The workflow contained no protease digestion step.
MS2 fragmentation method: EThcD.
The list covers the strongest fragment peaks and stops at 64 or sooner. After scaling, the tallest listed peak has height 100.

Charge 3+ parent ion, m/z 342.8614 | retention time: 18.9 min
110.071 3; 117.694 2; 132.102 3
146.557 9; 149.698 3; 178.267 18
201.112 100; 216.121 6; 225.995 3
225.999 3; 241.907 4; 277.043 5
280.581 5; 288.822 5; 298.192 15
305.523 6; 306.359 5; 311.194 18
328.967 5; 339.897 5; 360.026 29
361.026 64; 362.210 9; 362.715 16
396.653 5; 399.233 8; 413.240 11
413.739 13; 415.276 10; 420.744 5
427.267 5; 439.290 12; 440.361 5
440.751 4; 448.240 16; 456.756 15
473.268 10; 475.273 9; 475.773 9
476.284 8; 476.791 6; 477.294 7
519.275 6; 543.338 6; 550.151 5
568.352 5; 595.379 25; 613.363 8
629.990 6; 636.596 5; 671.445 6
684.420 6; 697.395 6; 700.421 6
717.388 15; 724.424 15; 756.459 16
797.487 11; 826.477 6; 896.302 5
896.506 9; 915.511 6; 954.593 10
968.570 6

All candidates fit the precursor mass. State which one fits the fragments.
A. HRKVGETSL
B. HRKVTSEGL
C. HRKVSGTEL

(A)

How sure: 0.99
Peak annotations:
| m/z | ion |
|---|---|
| 132.102 | y1 |
| 717.388 | z7 |
| 448.240 | b8(2+) |
| 311.194 | c2 |
| 439.290 | c3 |
| 595.379 | c5 |
| 298.192 | c5(2+) |
| 724.424 | c6 |
| 362.715 | c6(2+) |
| 413.240 | c7(2+) |
| 456.756 | c8(2+) |
| 110.071 | H immonium |